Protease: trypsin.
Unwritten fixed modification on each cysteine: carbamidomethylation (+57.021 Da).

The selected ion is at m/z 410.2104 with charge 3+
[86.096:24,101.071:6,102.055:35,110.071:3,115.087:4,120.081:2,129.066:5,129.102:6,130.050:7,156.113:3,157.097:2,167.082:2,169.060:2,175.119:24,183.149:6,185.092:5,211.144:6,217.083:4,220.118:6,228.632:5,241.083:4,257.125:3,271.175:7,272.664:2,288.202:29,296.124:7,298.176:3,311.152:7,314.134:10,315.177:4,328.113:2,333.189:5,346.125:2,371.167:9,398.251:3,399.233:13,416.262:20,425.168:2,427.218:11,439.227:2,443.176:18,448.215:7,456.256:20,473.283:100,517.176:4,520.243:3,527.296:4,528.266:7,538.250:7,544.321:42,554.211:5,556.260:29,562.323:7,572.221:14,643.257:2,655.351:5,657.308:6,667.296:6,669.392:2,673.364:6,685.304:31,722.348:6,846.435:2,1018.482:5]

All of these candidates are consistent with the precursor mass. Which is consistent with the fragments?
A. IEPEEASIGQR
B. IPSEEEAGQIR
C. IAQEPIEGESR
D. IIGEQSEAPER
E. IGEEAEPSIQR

Candidate B. Compare the matched b and y ions: 2 for A, 13 for B, 2 for C, 1 for D and 2 for E.

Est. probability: 0.99
Peak labels:
imm(L/I) 86.10
imm(Q) 101.07
imm(E) 102.06
int. AG 129.07
int. PS-CO 157.10
int. PS-H2O 167.08
y1 175.12
a2 183.15
int. PS 185.09
b2 211.14
int. SE 217.08
y4-NH3 2+ 228.63
int. AGQ 257.13
y2-NH3 271.18
y5 2+ 272.66
y2 288.20
int. PSE-H2O 296.12
b3 298.18
y8 3+ 311.15
int. PSE 314.13
int. SEE-H2O 328.11
int. SEE 346.13
y3-H2O 398.25
y3-NH3 399.23
y3 416.26
b4 427.22
int. PSEE 443.18
y4-NH3 456.26
y4 473.28
y5-NH3 527.30
a5 528.27
b5-H2O 538.25
y5 544.32
b5 556.26
int. PSEEE 572.22
int. PSEEEA 643.26
y6-H2O 655.35
a6 657.31
b6-H2O 667.30
y6 673.36
b6 685.30
y9 1018.48
Probable co-eluting peptide: AALKEVGLDASR, 3+, precursor 410.56. Ions: y3 333.19, y4 448.22, b7 669.39, y8 846.44